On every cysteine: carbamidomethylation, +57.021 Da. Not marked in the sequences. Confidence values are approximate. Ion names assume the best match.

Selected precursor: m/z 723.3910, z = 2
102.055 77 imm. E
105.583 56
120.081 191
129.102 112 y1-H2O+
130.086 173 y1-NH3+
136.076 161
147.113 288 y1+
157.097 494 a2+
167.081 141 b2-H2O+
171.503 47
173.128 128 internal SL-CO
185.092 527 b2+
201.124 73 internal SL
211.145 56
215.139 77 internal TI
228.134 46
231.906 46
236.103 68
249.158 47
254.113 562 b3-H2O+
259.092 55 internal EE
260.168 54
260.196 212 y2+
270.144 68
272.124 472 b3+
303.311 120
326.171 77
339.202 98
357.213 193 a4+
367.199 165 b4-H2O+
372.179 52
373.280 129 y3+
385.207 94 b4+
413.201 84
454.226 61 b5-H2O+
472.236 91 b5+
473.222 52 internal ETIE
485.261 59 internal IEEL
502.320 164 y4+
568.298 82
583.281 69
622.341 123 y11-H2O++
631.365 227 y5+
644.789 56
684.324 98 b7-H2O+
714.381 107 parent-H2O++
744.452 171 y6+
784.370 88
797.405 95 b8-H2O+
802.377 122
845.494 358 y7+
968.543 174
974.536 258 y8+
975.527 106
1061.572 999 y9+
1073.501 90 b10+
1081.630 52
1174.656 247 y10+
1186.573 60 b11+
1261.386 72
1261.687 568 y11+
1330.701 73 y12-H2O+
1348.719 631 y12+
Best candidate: PSSLSETIEELLK - 0.99
Molecular formula: C63H108N14O24 | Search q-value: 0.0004 | Precursor neutral mass: 1444.767 Da | Residues the ladder does not order: none

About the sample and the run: Proteins were cut into peptides with trypsin. Fragmentation | HCD.